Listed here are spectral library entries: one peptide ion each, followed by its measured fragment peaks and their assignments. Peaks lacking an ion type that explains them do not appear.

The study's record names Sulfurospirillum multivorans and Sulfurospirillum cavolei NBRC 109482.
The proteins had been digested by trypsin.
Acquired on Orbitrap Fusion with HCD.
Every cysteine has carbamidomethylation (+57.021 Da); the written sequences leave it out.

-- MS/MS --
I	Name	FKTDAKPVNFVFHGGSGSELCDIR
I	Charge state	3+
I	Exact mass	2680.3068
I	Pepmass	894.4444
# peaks
110.071: 22 "imm. H"
120.081: 18 "imm. F"
175.119: 15 "y1"
200.139: 11 "internal-AK"
214.119: 6 "internal-VN"
276.171: 34 "b2"
288.119: 6 "internal-TDA"
288.203: 100 "y2"
311.171: 6 "internal-PVN"
377.218: 9 "b3"
458.240: 7 "internal-PVNF"
492.245: 19 "b4"
557.309: 8 "internal-PVNFV"
563.283: 18 "b5"
624.343: 7 "b11^2"
644.291: 37 "y12^2"
676.345: 9 "y5"
691.378: 29 "b6"
717.826: 14 "y13^2"
766.408: 13 "b13^2"
794.919: 7 "b14^2"
802.722: 23 "y22^3"
845.420: 8 "y23^3"
888.439: 14 "precursor-H2O^3"
888.775: 26 "precursor-NH3^3"
897.916: 8 "y16^2"
949.442: 12 "y8"
995.977: 88 "y18^2"
1036.474: 9 "y9"
1060.026: 17 "b20^2"
1093.494: 21 "y10"
1095.546: 20 "y20^2"
1150.517: 77 "y11"
1153.056: 13 "y21^2"
1195.071: 9 "y22-NH3^2"
1197.563: 25 "b22^2"
1203.580: 36 "y22^2"
1247.679: 9 "b11"
1287.576: 27 "y12"
1394.748: 12 "b12"
1434.645: 16 "y13"
1533.713: 6 "y14"
How sure: near certain, 99%

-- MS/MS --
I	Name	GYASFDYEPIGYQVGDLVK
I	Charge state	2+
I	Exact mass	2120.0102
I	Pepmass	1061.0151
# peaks
120.081: 4 "imm. F"
129.102: 3 "y1-H2O"
136.076: 13 "imm. Y"
147.113: 5 "y1"
159.076: 4 "internal-AS"
193.097: 11 "a2"
207.113: 3 "internal-YA-CO"
221.092: 21 "b2"
235.108: 4 "internal-YA"
246.181: 4 "y2"
263.103: 4 "internal-FD"
279.097: 3 "internal-DY"
292.129: 14 "b3"
293.113: 5 "internal-YE"
350.135: 12 "internal-SFD"
359.265: 4 "y3"
361.151: 7 "b4-H2O"
379.161: 7 "b4"
408.140: 3 "internal-DYE"
421.172: 9 "internal-ASFD"
426.166: 3 "internal-FDY"
508.220: 4 "b5-H2O"
513.198: 3 "internal-SFDY"
531.314: 15 "y5"
559.288: 4 "internal-PIGYQ"
594.835: 5 "y11^2"
623.247: 6 "b6-H2O"
630.383: 11 "y6"
641.257: 5 "b6"
658.357: 5 "internal-PIGYQV"
741.414: 4 "y7-NH3"
758.442: 8 "y7"
786.311: 3 "b7-H2O"
804.322: 3 "b7"
915.353: 5 "b8-H2O"
921.505: 6 "y8"
933.364: 4 "b8"
978.526: 27 "y9"
1091.610: 3 "y10"
1188.663: 100 "y11"
1299.696: 6 "y12-H2O"
1317.707: 17 "y12"
1480.770: 10 "y13"
1595.797: 9 "y14"
How sure: near certain, 99%